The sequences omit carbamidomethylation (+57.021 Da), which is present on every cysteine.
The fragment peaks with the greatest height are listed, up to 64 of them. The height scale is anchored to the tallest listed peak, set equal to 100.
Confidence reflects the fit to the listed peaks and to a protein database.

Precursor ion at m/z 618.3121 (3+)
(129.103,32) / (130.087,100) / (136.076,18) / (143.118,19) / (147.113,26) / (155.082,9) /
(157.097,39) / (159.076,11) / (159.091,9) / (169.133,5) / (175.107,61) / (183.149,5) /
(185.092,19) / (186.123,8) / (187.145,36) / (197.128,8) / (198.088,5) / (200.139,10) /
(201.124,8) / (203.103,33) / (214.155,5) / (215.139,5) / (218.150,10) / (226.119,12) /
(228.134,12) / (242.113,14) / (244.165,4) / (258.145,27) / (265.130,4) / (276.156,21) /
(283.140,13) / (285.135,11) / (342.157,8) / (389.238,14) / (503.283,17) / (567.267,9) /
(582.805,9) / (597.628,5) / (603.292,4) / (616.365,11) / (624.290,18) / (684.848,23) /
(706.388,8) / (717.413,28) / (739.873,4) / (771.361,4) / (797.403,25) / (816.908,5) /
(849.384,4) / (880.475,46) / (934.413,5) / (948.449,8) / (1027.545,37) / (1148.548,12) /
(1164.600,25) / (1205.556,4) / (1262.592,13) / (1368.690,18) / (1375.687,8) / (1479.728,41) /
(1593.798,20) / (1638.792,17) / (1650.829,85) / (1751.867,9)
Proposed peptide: TTGPQGFHFYTLNLEK (99%)
Mods: none
Theoretical neutral mass: 1851.9155 Da
Mass error: -0.6 ppm
Explained intensity: 80%
Bonds covered: 13 of 15
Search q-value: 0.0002
Taxon: Verticillium dahliae
Neutral mass: 1851.914 Da
Residues whose order the peaks leave open: P4-Q5, G6-F7
Fragment annotation:
129.103	y1-H2O+
130.087	y1-NH3+
136.076	imm(Y)
147.113	y1+
155.082	internal GP
159.076	internal TG
175.107	a2+
185.092	b2-H2O+
187.145	internal TL-CO
197.128	internal TL-H2O
200.139	internal LN-CO
203.103	b2+
215.139	internal TL
226.119	internal PQ
228.134	internal LN
242.113	b3-H2O+
258.145	y2-H2O+
276.156	y2+
283.140	internal GPQ
285.135	internal FH
342.157	internal GFH
389.238	y3+
503.283	y4+
567.267	internal PQGFH
582.805	y9++
616.365	y5+
684.848	y11++
717.413	y6+
739.873	y12-H2O++
797.403	y13++
816.908	y14-H2O++
880.475	y7+
1027.545	y8+
1164.600	y9+
1368.690	y11+
1479.728	y12-NH3+
1593.798	y13+
1650.829	y14+
1751.867	y15+

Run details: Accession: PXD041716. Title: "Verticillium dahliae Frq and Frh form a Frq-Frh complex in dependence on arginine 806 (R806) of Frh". Species sampled: Verticillium dahliae JR2. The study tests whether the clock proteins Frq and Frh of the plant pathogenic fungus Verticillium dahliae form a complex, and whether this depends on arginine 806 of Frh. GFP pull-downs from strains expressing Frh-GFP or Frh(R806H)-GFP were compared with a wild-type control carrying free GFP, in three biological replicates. Sample conditions: strain: JR2; material: mycelium; medium: simulated xylem medium; time: 2 days; extract: GFP pull-down eluate. The digestion used trypsin. Acquisition was done on Q Exactive HF. The software merged each recognised isotope cluster into one peak at charge 1.